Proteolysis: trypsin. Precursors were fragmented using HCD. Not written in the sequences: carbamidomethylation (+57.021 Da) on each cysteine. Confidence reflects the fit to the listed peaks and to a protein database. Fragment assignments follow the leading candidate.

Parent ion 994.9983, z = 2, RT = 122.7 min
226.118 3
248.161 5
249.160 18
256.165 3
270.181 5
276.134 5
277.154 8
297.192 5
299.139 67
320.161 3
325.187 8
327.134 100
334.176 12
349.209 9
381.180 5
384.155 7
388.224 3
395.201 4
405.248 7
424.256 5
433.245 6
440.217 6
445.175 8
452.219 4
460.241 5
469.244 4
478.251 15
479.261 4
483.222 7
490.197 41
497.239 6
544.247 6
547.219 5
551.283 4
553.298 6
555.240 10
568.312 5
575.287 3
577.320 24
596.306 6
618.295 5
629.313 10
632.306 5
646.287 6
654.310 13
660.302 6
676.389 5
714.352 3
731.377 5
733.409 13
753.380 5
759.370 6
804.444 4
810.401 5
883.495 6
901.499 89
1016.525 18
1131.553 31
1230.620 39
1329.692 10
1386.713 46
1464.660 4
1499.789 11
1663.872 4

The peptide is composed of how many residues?
Peptide length = 18 residues.

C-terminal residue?
K (lysine).

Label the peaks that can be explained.
248.161: y2 +TK
349.209: y3 +T
478.251: y4 +E
577.320: y5 +V
676.389: y6 +V
733.409: y7 +G
804.444: y8 +A
901.499: y9 +P
1016.525: y10 +D
1131.553: y11 +D
1230.620: y12 +V
1329.692: y13 +V
1386.713: y14 +G
1499.789: y15 +I
327.134: b2 +YY
490.197: b3 +Y
660.302: b5 +IG
759.370: b6 +V
460.241: y4-H2O
883.495: y9-H2O
299.139: a2
632.306: a5
731.377: a6
226.118: internal PAG
249.160: internal YI-CO
256.165: internal GVV
270.181: internal IGV
277.154: internal YI
325.187: internal PAGV
334.176: internal YIG
424.256: internal PAGVV
433.245: internal YIGV
440.217: internal YYI
497.239: internal YYIG
553.298: internal PAGVVE

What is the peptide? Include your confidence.
YYYIGVVDDPAGVVETTK
Est. probability: 0.99